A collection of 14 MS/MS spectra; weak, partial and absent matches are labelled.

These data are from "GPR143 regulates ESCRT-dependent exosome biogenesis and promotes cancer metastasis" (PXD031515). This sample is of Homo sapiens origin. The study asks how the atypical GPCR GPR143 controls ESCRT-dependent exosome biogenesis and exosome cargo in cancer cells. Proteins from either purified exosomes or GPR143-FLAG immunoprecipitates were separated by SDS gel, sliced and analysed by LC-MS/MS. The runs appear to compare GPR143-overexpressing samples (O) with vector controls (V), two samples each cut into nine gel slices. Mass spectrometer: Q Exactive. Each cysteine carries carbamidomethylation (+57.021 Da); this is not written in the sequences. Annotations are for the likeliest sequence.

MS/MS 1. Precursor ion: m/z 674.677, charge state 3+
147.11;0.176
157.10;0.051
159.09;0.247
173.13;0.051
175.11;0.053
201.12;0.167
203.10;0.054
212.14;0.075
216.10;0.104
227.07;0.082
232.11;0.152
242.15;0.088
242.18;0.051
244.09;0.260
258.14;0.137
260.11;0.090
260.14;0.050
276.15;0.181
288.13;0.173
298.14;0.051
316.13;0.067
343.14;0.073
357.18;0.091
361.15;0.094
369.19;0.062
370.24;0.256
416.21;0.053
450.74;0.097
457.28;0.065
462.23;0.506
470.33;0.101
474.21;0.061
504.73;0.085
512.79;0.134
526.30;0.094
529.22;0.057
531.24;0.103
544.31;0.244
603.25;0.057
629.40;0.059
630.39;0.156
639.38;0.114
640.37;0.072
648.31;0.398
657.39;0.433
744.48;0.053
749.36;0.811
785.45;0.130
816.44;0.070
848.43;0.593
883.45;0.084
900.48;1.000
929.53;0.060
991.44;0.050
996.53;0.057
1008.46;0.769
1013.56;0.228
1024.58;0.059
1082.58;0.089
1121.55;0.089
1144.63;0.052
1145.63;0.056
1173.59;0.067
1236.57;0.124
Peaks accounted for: 147.11 -> y1+ | 276.15 -> y2+ | 462.23 -> y3+ | 648.31 -> y4+ | 749.36 -> y5+ | 848.43 -> y6+ | 1008.46 -> y7+ | 504.73 -> y7++ | 1121.55 -> y8+ | 1236.57 -> y9+ | 242.18 -> b2+ | 370.24 -> b3+ | 457.28 -> b4+ | 544.31 -> b5+ | 657.39 -> b6+ | 785.45 -> b7+ | 900.48 -> b8+ | 450.74 -> b8++ | 1013.56 -> b9+ | 1173.59 -> b10+ | 258.14 -> y2-H2O+ | 991.44 -> y7-NH3+ | 526.30 -> b5-H2O+ | 639.38 -> b6-H2O+ | 883.45 -> b8-NH3+ | 996.53 -> b9-NH3+ | 629.40 -> a6+ | 173.13 -> internal SI-CO | 201.12 -> internal SI | 216.10 -> internal QS | 232.11 -> internal CV-CO | 242.15 -> internal LQ | 244.09 -> internal QD | 260.11 -> internal CV | 260.14 -> internal TW-CO | 288.13 -> internal TW | 316.13 -> internal WE | 343.14 -> internal CVT-H2O | 357.18 -> internal IQD | 361.15 -> internal CVT | 416.21 -> internal LQSS | 474.21 -> internal TWW | 603.25 -> internal TWWE | 159.09 -> immonium W | 630.39 -> a6+ isotope | 640.37 -> b6-H2O+ isotope
Proposed peptide: KLQSSIQDLCVTWWEK with an M+1 precursor
Probability correct: 0.99
PTMs: only the fixed ones | Species: Homo sapiens

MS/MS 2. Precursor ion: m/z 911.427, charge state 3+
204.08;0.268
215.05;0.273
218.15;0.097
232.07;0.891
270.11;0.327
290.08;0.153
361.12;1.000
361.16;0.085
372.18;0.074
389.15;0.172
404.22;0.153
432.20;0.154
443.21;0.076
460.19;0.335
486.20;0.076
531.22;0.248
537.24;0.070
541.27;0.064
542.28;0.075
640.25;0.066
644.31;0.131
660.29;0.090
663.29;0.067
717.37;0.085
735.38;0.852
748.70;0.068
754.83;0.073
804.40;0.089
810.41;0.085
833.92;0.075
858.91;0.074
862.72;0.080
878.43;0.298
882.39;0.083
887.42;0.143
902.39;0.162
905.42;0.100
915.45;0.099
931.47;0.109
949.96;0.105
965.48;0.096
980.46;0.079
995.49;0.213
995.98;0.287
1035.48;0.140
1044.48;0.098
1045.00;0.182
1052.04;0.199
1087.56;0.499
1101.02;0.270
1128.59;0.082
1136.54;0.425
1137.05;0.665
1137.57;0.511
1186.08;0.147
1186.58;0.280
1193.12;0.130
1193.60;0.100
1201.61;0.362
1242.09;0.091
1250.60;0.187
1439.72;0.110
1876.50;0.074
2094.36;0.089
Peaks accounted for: none
Proposed peptide: unassigned

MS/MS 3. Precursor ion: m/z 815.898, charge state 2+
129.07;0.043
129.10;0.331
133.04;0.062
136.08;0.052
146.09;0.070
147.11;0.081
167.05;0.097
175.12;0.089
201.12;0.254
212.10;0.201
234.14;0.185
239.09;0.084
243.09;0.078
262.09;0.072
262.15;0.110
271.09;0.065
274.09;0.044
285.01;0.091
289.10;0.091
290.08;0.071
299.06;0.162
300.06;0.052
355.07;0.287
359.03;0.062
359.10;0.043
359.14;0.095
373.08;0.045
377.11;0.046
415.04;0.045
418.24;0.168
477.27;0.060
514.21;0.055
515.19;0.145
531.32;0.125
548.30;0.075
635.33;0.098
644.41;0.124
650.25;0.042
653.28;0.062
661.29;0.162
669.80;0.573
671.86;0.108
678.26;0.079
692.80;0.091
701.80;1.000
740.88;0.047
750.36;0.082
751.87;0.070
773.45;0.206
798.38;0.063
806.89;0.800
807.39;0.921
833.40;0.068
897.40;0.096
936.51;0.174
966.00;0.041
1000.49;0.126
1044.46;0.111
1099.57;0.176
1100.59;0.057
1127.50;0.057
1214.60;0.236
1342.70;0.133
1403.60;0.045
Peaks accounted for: 175.12 -> y1+ | 262.15 -> y2+ | 418.24 -> y4+ | 531.32 -> y5+ | 644.41 -> y6+ | 773.45 -> y7+ | 936.51 -> y8+ | 1214.60 -> y10+ | 1342.70 -> y11+ | 671.86 -> y11++ | 751.87 -> y12++ | 289.10 -> b2+ | 271.09 -> b2-H2O+ | 515.19 -> b4-NH3+ | 678.26 -> b5-NH3+ | 806.89 -> parent-H2O++ | 807.39 -> parent-NH3++ | 133.04 -> immonium C(cam) | 136.08 -> immonium Y
Proposed peptide: QCKDYYEILGVSR
Probability correct: 0.99
PTMs: only the fixed ones | Species: Homo sapiens

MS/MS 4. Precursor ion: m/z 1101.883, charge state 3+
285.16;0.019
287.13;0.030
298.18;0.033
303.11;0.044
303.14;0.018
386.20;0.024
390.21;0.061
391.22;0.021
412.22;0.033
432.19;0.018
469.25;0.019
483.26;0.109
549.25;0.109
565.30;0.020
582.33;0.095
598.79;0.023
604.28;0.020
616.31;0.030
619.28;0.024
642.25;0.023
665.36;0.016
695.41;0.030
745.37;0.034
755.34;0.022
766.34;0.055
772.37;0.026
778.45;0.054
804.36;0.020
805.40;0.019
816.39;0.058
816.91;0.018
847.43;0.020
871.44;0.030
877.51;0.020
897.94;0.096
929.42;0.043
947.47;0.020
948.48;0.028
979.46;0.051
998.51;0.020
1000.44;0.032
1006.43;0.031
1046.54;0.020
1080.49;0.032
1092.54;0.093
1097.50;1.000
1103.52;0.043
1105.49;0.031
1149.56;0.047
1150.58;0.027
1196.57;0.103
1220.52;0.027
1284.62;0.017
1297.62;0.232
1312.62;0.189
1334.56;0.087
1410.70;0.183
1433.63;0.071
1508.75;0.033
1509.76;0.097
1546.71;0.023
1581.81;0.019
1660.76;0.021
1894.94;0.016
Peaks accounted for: none
Proposed peptide: unassigned

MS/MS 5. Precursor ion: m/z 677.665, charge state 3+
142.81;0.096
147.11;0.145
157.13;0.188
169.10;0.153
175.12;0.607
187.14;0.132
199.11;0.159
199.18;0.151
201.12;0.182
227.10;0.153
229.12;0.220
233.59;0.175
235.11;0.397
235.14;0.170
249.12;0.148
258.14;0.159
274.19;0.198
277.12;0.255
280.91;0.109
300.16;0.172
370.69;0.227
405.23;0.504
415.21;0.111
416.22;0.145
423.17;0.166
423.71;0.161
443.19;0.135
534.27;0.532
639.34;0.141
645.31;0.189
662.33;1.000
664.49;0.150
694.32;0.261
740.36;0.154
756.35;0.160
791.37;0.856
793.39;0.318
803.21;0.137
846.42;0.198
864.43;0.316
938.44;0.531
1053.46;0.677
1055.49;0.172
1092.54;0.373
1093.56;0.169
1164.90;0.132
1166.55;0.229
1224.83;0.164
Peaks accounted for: 175.12 -> y1+ | 274.19 -> y2+ | 405.23 -> y3+ | 534.27 -> y4+ | 662.33 -> y5+ | 791.37 -> y6+ | 938.44 -> y7+ | 1053.46 -> y8+ | 1166.55 -> y9+ | 258.14 -> b2+ | 694.32 -> b5+ | 793.39 -> b6+ | 864.43 -> b7+ | 1092.54 -> b9+ | 645.31 -> y5-NH3+ | 846.42 -> b7-H2O+ | 423.71 -> b7-H2O++ | 201.12 -> internal LD-CO | 229.12 -> internal LD | 249.12 -> internal FE-CO | 277.12 -> internal FE | 300.16 -> internal ALD | 423.17 -> internal CYV | 1093.56 -> b9+ isotope
Proposed peptide: EKLCYVALDFEQEMVR with an M+1 precursor
Probability correct: 0.99
PTMs: only the fixed ones | Species: Homo sapiens

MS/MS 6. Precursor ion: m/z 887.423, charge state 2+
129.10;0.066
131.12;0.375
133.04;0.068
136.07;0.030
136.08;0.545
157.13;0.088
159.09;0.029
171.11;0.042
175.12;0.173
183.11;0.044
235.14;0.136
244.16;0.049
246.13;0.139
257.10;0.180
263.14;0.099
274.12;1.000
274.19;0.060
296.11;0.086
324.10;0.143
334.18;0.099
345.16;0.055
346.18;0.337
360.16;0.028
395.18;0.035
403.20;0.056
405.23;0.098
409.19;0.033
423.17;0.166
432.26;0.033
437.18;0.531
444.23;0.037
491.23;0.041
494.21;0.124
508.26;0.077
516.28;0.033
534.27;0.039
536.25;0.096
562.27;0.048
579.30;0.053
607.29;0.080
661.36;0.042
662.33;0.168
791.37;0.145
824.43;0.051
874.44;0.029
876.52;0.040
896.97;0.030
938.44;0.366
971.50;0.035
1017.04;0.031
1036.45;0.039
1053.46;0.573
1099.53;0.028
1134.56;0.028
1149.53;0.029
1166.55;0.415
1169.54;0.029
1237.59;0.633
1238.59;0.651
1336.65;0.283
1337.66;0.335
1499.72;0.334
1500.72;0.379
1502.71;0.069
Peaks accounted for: 175.12 -> y1+ | 274.19 -> y2+ | 405.23 -> y3+ | 534.27 -> y4+ | 662.33 -> y5+ | 791.37 -> y6+ | 938.44 -> y7+ | 1053.46 -> y8+ | 1166.55 -> y9+ | 1237.59 -> y10+ | 1336.65 -> y11+ | 1499.72 -> y12+ | 274.12 -> b2+ | 437.18 -> b3+ | 536.25 -> b4+ | 607.29 -> b5+ | 1036.45 -> y8-NH3+ | 1149.53 -> y9-NH3+ | 246.13 -> a2+ | 409.19 -> a3+ | 508.26 -> a4+ | 579.30 -> a5+ | 171.11 -> internal VA | 235.14 -> internal YV-CO | 263.14 -> internal YV | 296.11 -> internal CY-CO | 324.10 -> internal CY | 334.18 -> internal YVA | 360.16 -> internal EMV | 423.17 -> internal CYV | 494.21 -> internal CYVA | 133.04 -> immonium C(cam) | 136.08 -> immonium Y | 1238.59 -> y10+ isotope | 1337.66 -> y11+ isotope | 1500.72 -> y12+ isotope
Proposed peptide: LCYVALDFEQEMVR with an M+1 precursor
Probability correct: 0.99
PTMs: only the fixed ones | Species: Homo sapiens

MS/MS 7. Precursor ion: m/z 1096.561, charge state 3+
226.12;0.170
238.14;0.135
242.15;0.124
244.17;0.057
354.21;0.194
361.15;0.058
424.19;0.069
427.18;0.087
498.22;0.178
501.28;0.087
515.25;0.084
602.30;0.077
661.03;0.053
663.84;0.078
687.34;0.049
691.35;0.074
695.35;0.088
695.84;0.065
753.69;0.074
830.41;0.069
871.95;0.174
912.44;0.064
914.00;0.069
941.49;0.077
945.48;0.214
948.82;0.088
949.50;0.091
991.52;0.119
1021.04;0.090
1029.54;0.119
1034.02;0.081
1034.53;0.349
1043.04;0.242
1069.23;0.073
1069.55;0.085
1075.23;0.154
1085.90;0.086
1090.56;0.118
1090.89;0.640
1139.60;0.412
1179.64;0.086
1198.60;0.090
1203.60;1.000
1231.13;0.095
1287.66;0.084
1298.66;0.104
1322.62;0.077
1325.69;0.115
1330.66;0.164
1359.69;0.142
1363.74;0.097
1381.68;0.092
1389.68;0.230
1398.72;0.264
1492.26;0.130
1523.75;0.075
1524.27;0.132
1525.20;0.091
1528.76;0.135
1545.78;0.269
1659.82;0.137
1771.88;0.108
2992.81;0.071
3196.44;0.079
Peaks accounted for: none
Proposed peptide: unassigned

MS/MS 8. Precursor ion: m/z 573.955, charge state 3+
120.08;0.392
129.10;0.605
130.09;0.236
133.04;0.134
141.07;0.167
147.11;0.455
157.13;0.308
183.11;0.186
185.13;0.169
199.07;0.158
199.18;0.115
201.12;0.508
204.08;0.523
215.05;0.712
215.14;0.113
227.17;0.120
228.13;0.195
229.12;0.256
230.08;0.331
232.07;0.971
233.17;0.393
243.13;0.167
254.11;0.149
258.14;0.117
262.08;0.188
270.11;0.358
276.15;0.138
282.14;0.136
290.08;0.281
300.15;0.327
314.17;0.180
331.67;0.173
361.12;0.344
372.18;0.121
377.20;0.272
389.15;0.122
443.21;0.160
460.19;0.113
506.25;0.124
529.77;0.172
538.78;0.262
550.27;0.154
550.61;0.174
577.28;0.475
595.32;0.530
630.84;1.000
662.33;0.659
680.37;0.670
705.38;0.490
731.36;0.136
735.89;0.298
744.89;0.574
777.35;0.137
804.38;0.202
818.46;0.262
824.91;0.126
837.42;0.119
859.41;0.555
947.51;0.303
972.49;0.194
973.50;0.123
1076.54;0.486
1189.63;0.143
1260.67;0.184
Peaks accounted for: 147.11 -> y1+ | 276.15 -> y2+ | 377.20 -> y3+ | 506.25 -> y4+ | 577.28 -> y5+ | 705.38 -> y6+ | 818.46 -> y7+ | 947.51 -> y8+ | 1076.54 -> y9+ | 538.78 -> y9++ | 1189.63 -> y10+ | 595.32 -> y10++ | 1260.67 -> y11+ | 630.84 -> y11++ | 680.37 -> y12++ | 744.89 -> y13++ | 824.91 -> y14++ | 550.27 -> y14+++ | 232.07 -> b2+ | 361.12 -> b3+ | 460.19 -> b4+ | 129.10 -> y1-H2O+ | 130.09 -> y1-NH3+ | 258.14 -> y2-H2O+ | 529.77 -> y9-H2O++ | 735.89 -> y13-H2O++ | 204.08 -> a2+ | 157.13 -> internal AL-CO | 185.13 -> internal AL | 201.12 -> internal EV-CO | 215.14 -> internal LE-CO | 229.12 -> internal EV | 243.13 -> internal LE | 262.08 -> internal CE-CO | 282.14 -> internal EVA-H2O | 290.08 -> internal CE | 300.15 -> internal EVA | 314.17 -> internal ALE | 372.18 -> internal LEE | 389.15 -> internal CEV | 443.21 -> internal ALEE | 133.04 -> immonium C(cam) | 550.61 -> y14+++ isotope
Proposed peptide: ACEVALEEIKAETEK
Probability correct: 0.99
PTMs: only the fixed ones | Species: Homo sapiens

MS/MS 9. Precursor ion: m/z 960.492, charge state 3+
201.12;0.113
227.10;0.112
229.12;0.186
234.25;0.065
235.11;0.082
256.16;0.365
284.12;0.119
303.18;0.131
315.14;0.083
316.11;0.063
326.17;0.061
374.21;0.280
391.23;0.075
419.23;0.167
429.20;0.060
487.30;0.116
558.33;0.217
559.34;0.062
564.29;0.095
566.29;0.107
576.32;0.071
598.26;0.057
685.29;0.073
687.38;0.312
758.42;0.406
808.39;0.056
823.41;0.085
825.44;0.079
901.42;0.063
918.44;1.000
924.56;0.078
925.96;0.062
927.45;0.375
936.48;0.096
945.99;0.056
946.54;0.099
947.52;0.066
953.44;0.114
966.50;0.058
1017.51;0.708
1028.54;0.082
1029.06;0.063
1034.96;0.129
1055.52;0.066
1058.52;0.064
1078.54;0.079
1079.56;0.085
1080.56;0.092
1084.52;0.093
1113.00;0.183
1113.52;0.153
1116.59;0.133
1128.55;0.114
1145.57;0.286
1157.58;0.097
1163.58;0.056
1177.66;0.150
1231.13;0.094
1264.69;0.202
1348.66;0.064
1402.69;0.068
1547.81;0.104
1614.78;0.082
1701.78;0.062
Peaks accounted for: 303.18 -> y2+ | 374.21 -> y3+ | 487.30 -> y4+ | 558.33 -> y5+ | 687.38 -> y6+ | 758.42 -> y7+ | 918.44 -> y8+ | 1017.51 -> y9+ | 1145.57 -> y10+ | 1402.69 -> y12+ | 1614.78 -> y14+ | 1701.78 -> y15+ | 1028.54 -> y18++ | 256.16 -> b3+ | 419.23 -> b4+ | 566.29 -> b5+ | 823.41 -> b7+ | 936.48 -> b8+ | 1177.66 -> b10+ | 1264.69 -> b11+ | 1547.81 -> b14+ | 901.42 -> y8-NH3+ | 1128.55 -> y10-NH3+ | 564.29 -> y10-H2O++ | 391.23 -> a4+ | 201.12 -> internal IS | 235.11 -> internal AY | 284.12 -> internal PDA | 315.14 -> internal WQ | 598.26 -> internal PDAWQ | 559.34 -> y5+ isotope
Proposed peptide: ALAYFEQLKISPDAWQVCAEALAQR with an M+1 precursor
Probability correct: 0.99
PTMs: only the fixed ones | Species: Homo sapiens

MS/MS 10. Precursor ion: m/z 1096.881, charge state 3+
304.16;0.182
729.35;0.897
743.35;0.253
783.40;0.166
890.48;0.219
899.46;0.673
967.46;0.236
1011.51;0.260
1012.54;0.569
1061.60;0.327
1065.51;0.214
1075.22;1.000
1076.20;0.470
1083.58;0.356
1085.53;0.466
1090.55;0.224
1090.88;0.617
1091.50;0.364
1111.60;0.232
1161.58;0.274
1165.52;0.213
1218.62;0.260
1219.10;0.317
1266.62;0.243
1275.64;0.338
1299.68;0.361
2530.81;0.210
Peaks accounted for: none
Proposed peptide: unassigned

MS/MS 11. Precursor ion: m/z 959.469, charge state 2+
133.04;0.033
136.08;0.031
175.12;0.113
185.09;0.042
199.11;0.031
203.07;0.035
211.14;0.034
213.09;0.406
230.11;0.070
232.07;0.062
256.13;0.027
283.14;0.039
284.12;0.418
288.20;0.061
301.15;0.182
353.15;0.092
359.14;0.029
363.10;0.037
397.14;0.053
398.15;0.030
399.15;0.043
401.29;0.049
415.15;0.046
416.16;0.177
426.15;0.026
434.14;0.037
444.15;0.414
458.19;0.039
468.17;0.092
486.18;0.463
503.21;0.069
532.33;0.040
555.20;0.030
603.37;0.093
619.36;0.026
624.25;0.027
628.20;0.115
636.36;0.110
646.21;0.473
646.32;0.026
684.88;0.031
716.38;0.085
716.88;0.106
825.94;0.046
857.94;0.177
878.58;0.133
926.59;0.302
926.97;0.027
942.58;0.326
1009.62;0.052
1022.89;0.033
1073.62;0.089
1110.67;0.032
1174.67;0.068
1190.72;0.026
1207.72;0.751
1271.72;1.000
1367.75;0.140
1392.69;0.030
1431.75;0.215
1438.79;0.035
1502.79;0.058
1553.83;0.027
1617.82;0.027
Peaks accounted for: 175.12 -> y1+ | 288.20 -> y2+ | 401.29 -> y3+ | 532.33 -> y4+ | 603.37 -> y5+ | 926.59 -> y8+ | 1073.62 -> y9+ | 1174.67 -> y10+ | 1271.72 -> y11+ | 636.36 -> y11++ | 1431.75 -> y12+ | 716.38 -> y12++ | 1502.79 -> y13+ | 1617.82 -> y14+ | 857.94 -> y15++ | 203.07 -> b2+ | 415.15 -> b4+ | 486.18 -> b5+ | 646.21 -> b6+ | 1009.62 -> y9-CH4SO+ | 1110.67 -> y10-CH4SO+ | 1207.72 -> y11-CH4SO+ | 1367.75 -> y12-CH4SO+ | 1438.79 -> y13-CH4SO+ | 1553.83 -> y14-CH4SO+ | 825.94 -> y15-CH4SO++ | 397.14 -> b4-H2O+ | 468.17 -> b5-H2O+ | 628.20 -> b6-H2O+ | 458.19 -> a5+ | 926.97 -> parent-CH4SO++ | 185.09 -> internal DP-CO | 199.11 -> internal PT | 211.14 -> internal PL | 213.09 -> internal DP | 232.07 -> internal AC | 284.12 -> internal PDA | 359.14 -> internal CPT | 399.15 -> internal DPDA | 444.15 -> internal PDAC | 133.04 -> immonium C(cam) | 398.15 -> b4-H2O+ isotope | 716.88 -> y12++ isotope
Proposed peptide: SDPDACPTM(ox)PLLAMLLR with an M+1 precursor
Probability correct: 0.98
PTMs: oxidation on M9 | Species: Homo sapiens

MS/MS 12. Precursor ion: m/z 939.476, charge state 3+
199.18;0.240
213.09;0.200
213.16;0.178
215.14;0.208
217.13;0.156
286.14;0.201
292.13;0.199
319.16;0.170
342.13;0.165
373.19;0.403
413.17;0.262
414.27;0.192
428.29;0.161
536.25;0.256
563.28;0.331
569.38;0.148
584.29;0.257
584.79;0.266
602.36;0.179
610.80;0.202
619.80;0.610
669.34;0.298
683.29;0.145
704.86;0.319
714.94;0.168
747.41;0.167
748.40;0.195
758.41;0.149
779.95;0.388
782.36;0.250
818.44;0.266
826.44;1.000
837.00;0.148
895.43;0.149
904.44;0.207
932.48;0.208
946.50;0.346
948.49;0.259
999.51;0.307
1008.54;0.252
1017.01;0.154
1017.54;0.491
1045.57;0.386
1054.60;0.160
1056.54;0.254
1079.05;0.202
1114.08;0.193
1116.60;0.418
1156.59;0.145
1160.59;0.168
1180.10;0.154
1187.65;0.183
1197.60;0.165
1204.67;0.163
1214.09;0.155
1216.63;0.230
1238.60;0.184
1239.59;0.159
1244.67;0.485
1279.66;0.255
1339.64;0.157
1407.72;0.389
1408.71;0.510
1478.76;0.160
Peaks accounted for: 319.16 -> y3+ | 563.28 -> y5+ | 747.41 -> y7+ | 818.44 -> y8+ | 946.50 -> y9+ | 1045.57 -> y10+ | 1116.60 -> y11+ | 1187.65 -> y12+ | 1244.67 -> y13+ | 1407.72 -> y14+ | 1478.76 -> y15+ | 1216.63 -> y24++ | 584.79 -> b10++ | 1239.59 -> b11+ | 1408.71 -> parent++ | 292.13 -> internal AYG | 342.13 -> internal PDE | 413.17 -> internal PDEA
Proposed peptide: (ac)-DLNKSINPDEAVAYGAAVQAAILMGDK
Probability correct: 0.98
PTMs: acetylation on the N-terminus

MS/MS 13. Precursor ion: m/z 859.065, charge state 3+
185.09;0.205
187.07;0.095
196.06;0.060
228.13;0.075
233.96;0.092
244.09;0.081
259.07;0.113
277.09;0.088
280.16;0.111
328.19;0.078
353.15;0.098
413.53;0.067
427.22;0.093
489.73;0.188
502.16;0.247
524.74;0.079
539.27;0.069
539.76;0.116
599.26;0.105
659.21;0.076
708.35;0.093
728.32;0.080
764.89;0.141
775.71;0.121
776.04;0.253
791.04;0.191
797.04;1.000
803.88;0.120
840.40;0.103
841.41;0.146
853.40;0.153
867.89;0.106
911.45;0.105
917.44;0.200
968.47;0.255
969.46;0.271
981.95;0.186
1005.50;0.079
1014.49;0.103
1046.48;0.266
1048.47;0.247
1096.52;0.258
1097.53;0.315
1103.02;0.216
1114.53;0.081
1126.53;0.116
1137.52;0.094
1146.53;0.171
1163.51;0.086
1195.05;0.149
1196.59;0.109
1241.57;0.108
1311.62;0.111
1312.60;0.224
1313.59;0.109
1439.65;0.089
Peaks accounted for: none
Proposed peptide: unassigned

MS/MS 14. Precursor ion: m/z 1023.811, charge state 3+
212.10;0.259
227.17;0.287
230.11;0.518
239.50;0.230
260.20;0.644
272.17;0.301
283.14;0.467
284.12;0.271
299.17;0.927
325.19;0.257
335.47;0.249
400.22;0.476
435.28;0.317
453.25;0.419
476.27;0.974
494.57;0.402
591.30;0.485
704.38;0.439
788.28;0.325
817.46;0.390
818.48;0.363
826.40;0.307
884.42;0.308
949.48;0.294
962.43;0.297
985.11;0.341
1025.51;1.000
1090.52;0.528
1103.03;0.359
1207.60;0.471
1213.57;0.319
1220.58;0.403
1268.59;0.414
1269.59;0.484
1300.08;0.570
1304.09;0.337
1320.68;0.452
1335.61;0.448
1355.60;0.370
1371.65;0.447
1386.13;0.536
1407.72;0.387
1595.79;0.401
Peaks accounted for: 260.20 -> y2+ | 476.27 -> y4+ | 591.30 -> y5+ | 704.38 -> y6+ | 817.46 -> y7+ | 1207.60 -> y10+ | 1320.68 -> y11+ | 1407.72 -> y12+ | 1595.79 -> y14+ | 1103.03 -> y19++ | 1300.08 -> y22++ | 1335.61 -> y23++ | 1386.13 -> y24++ | 299.17 -> b3+ | 400.22 -> b4+ | 453.25 -> b5-H2O+ | 212.10 -> internal QT-H2O | 227.17 -> internal LL | 230.11 -> internal QT
Proposed peptide: VAQTACM(ox)SACQHLSTSLMQMLLDSELK
Probability correct: 0.99
PTMs: oxidation on M7 | Species: Homo sapiens